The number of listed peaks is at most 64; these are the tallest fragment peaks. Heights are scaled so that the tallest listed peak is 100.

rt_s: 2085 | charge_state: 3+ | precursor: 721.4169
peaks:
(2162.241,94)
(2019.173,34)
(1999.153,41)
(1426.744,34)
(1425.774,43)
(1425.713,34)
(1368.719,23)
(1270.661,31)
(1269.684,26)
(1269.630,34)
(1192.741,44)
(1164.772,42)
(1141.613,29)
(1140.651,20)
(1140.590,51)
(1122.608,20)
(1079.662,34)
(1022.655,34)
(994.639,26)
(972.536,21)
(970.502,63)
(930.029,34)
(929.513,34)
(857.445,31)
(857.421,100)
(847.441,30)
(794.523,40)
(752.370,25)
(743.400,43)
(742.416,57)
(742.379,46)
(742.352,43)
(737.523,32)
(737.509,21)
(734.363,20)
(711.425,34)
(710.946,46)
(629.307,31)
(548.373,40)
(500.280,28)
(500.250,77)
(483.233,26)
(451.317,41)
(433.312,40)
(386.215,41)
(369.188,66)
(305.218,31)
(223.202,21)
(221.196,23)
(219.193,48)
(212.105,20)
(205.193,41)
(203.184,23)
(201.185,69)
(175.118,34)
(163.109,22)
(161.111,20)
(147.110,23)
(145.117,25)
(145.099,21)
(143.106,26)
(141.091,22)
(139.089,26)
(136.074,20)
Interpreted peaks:
- 175.118: y(1)
- 386.215: y(3)
- 500.250: y(4)
- 629.307: y(5)
- 742.379: y(6)
- 857.421: y(7)
- 970.502: y(8)
- 1140.590: y(10)
- 1269.630: y(11)
- 1368.719: y(12)
- 1425.713: y(13)
- 737.509: b(1)
- 794.523: b(2)
- 1022.655: b(4)
- 1079.662: b(5)
- 1192.741: b(6)
- 710.946: b(8)^2
- 369.188: y(3)-NH3
- 483.233: y(4)-NH3
- 1122.608: y(10)-H2O
- 994.639: a(4)
- 2162.241: precursor
Sequence: [iTRAQ8plex]-K[iTRAQ8plex]GVEGLIDIENPNR
ID confidence: firm
Also possible: none found
Cleavages seen: 12 of 13; Observed mass: 2161.229 Da; Order not shown by the fragments: P12-N13

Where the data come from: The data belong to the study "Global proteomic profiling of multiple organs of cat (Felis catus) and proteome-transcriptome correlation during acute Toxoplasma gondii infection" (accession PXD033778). The material is from Felis catus. The proteins were cleaved with trypsin. Tandem mass spectra were obtained on TripleTOF 5600.